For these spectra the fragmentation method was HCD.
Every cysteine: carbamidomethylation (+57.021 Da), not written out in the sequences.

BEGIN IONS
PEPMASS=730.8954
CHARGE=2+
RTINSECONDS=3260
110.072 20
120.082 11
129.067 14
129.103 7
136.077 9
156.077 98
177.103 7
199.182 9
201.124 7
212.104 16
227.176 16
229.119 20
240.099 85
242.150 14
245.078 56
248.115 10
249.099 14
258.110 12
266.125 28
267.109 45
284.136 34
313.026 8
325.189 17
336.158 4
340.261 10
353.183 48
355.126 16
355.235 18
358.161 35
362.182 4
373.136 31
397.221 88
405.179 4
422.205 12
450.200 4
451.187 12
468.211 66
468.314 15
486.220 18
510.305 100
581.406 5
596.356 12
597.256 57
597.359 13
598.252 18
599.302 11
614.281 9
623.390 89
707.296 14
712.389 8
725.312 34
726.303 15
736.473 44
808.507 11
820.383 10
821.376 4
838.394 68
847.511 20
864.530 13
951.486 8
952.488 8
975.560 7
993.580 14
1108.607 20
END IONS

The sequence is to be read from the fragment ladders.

Precursor: m/z 730.8954; charge: 2+; neutral mass: 1459.776 Da.

y series, read from the C-terminus, starting from water plus a proton (19.018):
y1 156.077: +137.059 = H
y2 284.136: +128.059 = Q
y3 397.221: +113.085 = L/I
y4 510.305: +113.084 = L/I
y5 623.390: +113.085 = L/I
y6 736.473: +113.083 = L/I
y7 864.530: +128.057 = Q
y8 993.580: +129.050 = E
y9 1108.607: +115.027 = D
Between the last y ion and the whole peptide (MH+): 352.18 = an unassigned stretch

The b-ion series, read from the N-terminus, with a start of 1.007 (one proton):
b? 240.099: +239.092 = an unassigned stretch
b? 353.183: +113.084 = L/I
b? 468.211: +115.028 = D
b? 597.256: +129.045 = E
b? 725.312: +128.056 = Q
b? 838.394: +113.082 = L/I
b? 951.486: +113.092 = L/I

Combined: [239.092]LDEQLLLLQH. These steps give only the mass of each gap. L = Leu or Ile.

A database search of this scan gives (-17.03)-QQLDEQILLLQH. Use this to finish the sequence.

(-17.03)-QQ accounts for the 239.092 gap (calc. 239.091).
Whole peptide: calculated 1459.767 Da, measured 1459.776.

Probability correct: 99%
Annotation:
- 156.077: y1
- 284.136: y2
- 397.221: y3
- 510.305: y4
- 623.390: y5
- 736.473: y6
- 864.530: y7
- 993.580: y8
- 1108.607: y9
- 240.099: b2
- 353.183: b3
- 468.211: b4
- 597.256: b5
- 725.312: b6
- 838.394: b7
- 951.486: b8
- 266.125: y2-H2O
- 267.109: y2-NH3
- 847.511: y7-NH3
- 975.560: y8-H2O
- 336.158: b3-NH3
- 450.200: b4-H2O
- 451.187: b4-NH3
- 707.296: b6-H2O
- 820.383: b7-H2O
- 821.376: b7-NH3
- 212.104: a2
- 325.189: a3
- 199.182: internal IL-CO
- 201.124: internal LD-CO
- 227.176: internal IL
- 229.119: internal LD
- 242.150: internal QL
- 245.078: internal DE
- 258.110: internal EQ
- 340.261: internal ILL
- 355.126: internal DEQ-H2O
- 355.235: internal QIL
- 358.161: internal LDE
- 373.136: internal DEQ
- 486.220: internal QLDE
- 110.072: imm. H
- 952.488: b8 M+1